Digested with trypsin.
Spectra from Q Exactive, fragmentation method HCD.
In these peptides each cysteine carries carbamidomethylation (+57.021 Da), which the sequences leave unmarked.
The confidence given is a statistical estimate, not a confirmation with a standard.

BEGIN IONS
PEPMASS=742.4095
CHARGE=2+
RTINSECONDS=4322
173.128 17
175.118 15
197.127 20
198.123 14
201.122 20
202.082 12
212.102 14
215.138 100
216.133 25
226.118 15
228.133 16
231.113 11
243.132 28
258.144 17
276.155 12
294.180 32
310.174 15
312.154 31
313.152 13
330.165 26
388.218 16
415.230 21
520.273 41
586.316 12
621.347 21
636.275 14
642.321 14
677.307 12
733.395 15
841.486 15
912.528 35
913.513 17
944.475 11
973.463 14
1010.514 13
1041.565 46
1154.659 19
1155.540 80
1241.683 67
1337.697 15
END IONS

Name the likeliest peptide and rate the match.
EISLEAVRPNVEK (prob. 0.99)

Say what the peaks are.
a2 (215.138); y11 (1241.683); y9 (1041.565); y8 (912.528); b3-18 (312.154); b2 (243.132); b3 (330.165); y11^2+ (621.347); internal-IS (201.122); y10 (1154.659); y2-18 (258.144); internal-IS-28 (173.128); y7 (841.486); b12 (1337.697); precursor-18^2+ (733.395); internal-PN (212.102); y5 (586.316); y2 (276.155)

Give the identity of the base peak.
The signal at m/z 215.138 is annotated a2: the first 2 residues (EI), charge 1+, minus CO.

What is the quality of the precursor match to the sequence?
Calculated m/z 742.4094 implies an error of +0.2 ppm.